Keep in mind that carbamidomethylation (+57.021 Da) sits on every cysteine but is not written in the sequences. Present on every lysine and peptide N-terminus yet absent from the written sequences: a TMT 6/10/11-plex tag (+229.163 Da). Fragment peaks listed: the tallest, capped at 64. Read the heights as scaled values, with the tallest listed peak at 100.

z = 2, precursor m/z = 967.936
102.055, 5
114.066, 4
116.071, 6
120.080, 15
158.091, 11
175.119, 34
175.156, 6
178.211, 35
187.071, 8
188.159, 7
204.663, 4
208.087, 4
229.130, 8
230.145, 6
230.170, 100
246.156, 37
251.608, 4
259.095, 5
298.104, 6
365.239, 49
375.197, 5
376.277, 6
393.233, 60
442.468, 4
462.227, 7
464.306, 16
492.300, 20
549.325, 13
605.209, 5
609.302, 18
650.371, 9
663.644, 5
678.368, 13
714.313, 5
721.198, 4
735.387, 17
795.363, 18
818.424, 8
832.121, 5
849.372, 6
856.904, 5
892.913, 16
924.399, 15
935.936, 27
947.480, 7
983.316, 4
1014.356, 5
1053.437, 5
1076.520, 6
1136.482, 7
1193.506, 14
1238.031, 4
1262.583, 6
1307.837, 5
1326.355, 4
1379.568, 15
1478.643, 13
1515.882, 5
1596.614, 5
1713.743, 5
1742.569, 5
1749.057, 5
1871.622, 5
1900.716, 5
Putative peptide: YVGEGM[Oxidation]EEGEFSEAR, probability 99%
Explained intensity: 72% | Termini: one end was not made by the enzyme | Stretches of unproven order: G9-E10
Labelled peaks:
102.055	immonium E
120.080	immonium F
158.091	y1-NH3
175.119	y1
187.071	internal-GE
229.130	y2-NH3
230.170	cleaved tag
246.156	y2
365.239	a1
375.197	y3
393.233	b1
462.227	y4
464.306	a2
492.300	b2
549.325	b3
609.302	y5
650.371	a4
678.368	b4
735.387	b5
795.363	y7
818.424	b6-CH4SO
924.399	y8
935.936	prec-CH4SO^2
1053.437	y9
1136.482	y10-CH4SO
1193.506	y11-CH4SO
1379.568	y13-CH4SO
1478.643	y14-CH4SO

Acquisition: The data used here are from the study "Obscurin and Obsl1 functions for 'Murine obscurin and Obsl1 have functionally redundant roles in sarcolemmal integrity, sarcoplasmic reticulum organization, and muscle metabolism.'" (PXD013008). The sample is from Mus musculus. Recorded for this sample: run type: fraction series; material: tibialis anterior muscle. The peptides come from proteins digested with trypsin. The measurements used LTQ Orbitrap Elite as the mass spectrometer and HCD for fragmentation.